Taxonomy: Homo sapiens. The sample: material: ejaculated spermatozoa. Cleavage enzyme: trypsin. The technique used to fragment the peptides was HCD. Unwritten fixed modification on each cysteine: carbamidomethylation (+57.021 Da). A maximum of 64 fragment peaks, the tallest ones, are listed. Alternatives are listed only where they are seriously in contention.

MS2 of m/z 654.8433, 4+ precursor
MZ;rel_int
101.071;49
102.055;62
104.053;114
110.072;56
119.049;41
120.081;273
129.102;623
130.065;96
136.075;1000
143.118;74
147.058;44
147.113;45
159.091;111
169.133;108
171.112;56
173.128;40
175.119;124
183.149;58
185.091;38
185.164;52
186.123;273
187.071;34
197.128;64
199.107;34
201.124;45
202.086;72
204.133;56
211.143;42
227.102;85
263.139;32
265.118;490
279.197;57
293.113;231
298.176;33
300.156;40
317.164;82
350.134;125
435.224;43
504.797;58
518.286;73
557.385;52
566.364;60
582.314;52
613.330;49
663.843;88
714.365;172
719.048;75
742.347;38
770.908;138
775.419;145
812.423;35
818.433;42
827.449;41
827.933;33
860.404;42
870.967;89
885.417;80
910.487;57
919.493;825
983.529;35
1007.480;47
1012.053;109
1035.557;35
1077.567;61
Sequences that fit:
  YEGLMGKPSILTYQYAEDLIRR	99%
Theoretical neutral mass: 2615.3418 Da; Share of listed intensity explained: 67%; Backbone bonds with an ion: 15 of 21; Source protein: Haloacid dehalogenase-like hydrolase domain-containing 5 (HDHD5, Q9BXW7); Measured neutral mass: 2615.344 Da
Peaks accounted for:
* 136.075 = Y immonium
* 919.493 = y15++
* 265.118 = a2+
* 186.123 = int(GK)
* 293.113 = b2+
* 714.365 = y11++
* 775.419 = y20+++
* 770.908 = y12++
* 350.134 = b3+
* 175.119 = y1+
* 104.053 = M immonium
* 1012.053 = y17++
* 870.967 = y14++
* 663.843 = y10++
* 317.164 = int(MGK)
* 143.118 = int(GL-CO)
* 518.286 = y8++
* 102.055 = E immonium
* 1077.567 = y18++
* 279.197 = y4++
* 910.487 = y15-H2O++
* 171.112 = int(GL)
* 582.314 = y9++
* 557.385 = y4+
* 101.071 = Q immonium
* 613.330 = y15+++
* 201.124 = int(SI)
* 818.433 = y21+++
* 827.449 = y13++
* 300.156 = int(EGL)
* 173.128 = int(SI-CO)
* 185.091 = int(PS)
* 1035.557 = y8+
* 187.071 = int(EG)
* 298.176 = int(PSI)